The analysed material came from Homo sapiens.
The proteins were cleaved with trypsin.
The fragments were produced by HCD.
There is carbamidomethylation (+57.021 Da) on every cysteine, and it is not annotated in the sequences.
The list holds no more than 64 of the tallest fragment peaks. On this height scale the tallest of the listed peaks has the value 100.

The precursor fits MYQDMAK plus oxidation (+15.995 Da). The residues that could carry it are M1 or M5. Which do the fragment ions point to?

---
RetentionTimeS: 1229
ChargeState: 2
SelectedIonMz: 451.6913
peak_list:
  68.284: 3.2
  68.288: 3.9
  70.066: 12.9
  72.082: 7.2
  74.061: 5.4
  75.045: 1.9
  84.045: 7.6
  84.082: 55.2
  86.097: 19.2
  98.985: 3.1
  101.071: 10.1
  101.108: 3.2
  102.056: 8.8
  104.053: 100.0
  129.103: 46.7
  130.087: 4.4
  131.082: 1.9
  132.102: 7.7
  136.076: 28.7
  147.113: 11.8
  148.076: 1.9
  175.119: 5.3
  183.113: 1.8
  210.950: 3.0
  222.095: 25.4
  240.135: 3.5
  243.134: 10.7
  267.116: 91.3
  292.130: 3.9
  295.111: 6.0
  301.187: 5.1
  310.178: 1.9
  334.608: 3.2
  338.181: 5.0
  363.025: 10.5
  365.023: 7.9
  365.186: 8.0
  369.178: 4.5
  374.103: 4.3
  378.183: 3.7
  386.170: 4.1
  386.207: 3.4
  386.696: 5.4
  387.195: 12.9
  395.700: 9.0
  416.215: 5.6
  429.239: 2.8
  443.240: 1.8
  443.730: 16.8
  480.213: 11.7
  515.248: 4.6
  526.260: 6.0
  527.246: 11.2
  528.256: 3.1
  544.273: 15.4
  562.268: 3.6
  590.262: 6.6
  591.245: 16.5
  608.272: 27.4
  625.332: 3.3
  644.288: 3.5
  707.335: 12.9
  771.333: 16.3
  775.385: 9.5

Ion evidence (y4 at 480.213, y5 at 608.272 and y6 at 771.333) fits M5, not M1. M5 is the modified position, so the peptide reads MYQDM(ox)AK.

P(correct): 99%
Assigned peaks:
Q-NH3 immonium 84.045
K-NH3 immonium 84.082
Q immonium 101.071
K immonium 101.108
M immonium 104.053
y1-H2O 129.103
y1-NH3 130.087
Y immonium 136.076
y1 147.113
a2 267.116
internal YQ 292.130
b2 295.111
y3-CH4SO 301.187
y3 365.186
y6++ 386.170
y4-CH4SO 416.215
y4 480.213
y5-CH4SO 544.273
y5-H2O 590.262
y5-NH3 591.245
y5 608.272
y6-CH4SO 707.335
y6 771.333